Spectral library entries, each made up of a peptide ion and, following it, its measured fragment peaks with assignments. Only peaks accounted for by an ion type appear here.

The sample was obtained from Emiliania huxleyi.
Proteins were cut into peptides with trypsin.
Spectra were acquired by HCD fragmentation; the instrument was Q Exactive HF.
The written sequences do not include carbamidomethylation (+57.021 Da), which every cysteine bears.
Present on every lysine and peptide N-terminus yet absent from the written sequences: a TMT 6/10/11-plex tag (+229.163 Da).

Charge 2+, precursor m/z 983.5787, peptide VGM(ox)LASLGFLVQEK
120.0811|14.6 (F immonium)
230.1705|100.0 (whole tag)
301.2440|20.2 (a1)
329.2388|14.5 (b1)
376.2759|24.7 (y1)
386.2603|19.7 (b2)
469.2976|17.0 (b3-CH4SO)
505.3188|7.5 (y2)
533.2958|4.7 (b3)
582.3818|9.9 (b4-CH4SO)
615.3671|5.6 (y3-H2O)
616.3508|3.7 (y3-NH3)
633.3784|8.3 (y3)
653.4183|8.9 (b5-CH4SO)
740.4510|5.8 (b6-CH4SO)
910.5565|6.0 (b8-CH4SO)
951.5779|8.1 (precursor-CH4SO^2)
1049.6223|5.1 (y7)
1057.6230|3.9 (b9-CH4SO)
1170.7035|2.4 (b10-CH4SO)
Probability: 99%

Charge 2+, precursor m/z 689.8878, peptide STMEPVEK
230.1704|100.0 (whole tag)
289.2074|3.8 (a1)
317.2023|8.8 (b1)
376.2759|19.7 (y1)
390.2555|2.8 (a2)
400.2394|2.2 (b2-H2O)
418.2500|9.7 (b2)
487.3075|1.8 (y2-H2O)
505.3187|7.9 (y2)
521.2957|4.5 (a3)
549.2905|7.5 (b3)
650.3381|6.5 (a4)
678.3333|13.4 (b4)
701.4400|17.8 (y4)
Probability: 99%

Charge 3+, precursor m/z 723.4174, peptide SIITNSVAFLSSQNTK
120.0812|70.4 (F immonium)
187.1081|8.1 (internal-SV)
198.0876|7.7 (internal-TN-H2O)
201.1235|8.2 (internal-LS)
216.0982|12.8 (internal-TN)
230.1706|100.0 (whole tag)
317.2026|9.5 (b1)
376.2761|70.8 (y1)
430.2868|34.2 (b2)
477.3241|30.3 (y2)
543.3708|40.6 (b3)
574.3397|7.9 (y3-NH3)
591.3670|28.9 (y3)
626.4084|8.1 (b4-H2O)
644.4185|19.7 (b4)
702.3991|8.1 (y4-NH3)
758.4619|30.3 (b5)
806.4591|7.3 (y5)
827.4832|29.1 (b6-H2O)
845.4939|23.3 (b6)
893.4899|10.3 (y6)
944.5616|7.1 (b7)
1015.6012|16.4 (b8)
Probability: 99%